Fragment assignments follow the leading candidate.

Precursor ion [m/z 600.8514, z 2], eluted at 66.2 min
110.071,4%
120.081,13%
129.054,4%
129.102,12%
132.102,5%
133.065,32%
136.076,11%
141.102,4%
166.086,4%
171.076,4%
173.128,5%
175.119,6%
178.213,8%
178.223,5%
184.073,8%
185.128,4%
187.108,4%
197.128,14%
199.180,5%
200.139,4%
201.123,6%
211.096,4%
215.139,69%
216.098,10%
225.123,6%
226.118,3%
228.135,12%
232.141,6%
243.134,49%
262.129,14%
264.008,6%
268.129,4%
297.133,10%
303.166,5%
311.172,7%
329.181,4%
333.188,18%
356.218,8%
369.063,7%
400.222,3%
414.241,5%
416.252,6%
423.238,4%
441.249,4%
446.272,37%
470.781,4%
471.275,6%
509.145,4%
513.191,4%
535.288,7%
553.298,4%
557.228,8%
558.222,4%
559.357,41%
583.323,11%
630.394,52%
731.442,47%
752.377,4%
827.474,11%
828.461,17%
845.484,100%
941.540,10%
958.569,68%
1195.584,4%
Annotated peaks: y8 (845.48); a2 (215.14); y9 (958.57); y6 (630.39); b2 (243.13); y7 (731.44); y5 (559.36); y4 (446.27); y3 (333.19); y8-NH3 (828.46); internal IN (228.14); y8-H2O (827.47); y9-NH3 (941.54); internal NT (216.10); b3 (356.22); internal INT-H2O (311.17); b2-H2O (225.12); y9-NH3 2+ (471.28); y1 (175.12); y2 (232.14); y8-H2O 2+ (414.24); y9-H2O 2+ (470.78); internal INT (329.18); internal IN-CO (200.14); b5-H2O (553.30); internal AI (185.13); internal INTA (400.22)
What it could be:
1) EIINTAILTGR 0.99
Theoretical neutral mass: 1199.6874 Da; Error: +0.7 ppm; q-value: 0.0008; Protein match: Transmembrane protein 132E (TMEM132E, Q6IEE7); Protein's organism: Homo sapiens

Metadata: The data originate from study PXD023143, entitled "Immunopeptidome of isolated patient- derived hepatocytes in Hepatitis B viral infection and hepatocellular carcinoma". Sample from Homo sapiens. Recorded for this sample: extract: HLA-I bound peptides (immunoprecipitation). These are peptides measured without any protease digest. Fragmentation was carried out by HCD, with Orbitrap Fusion Lumos as the instrument.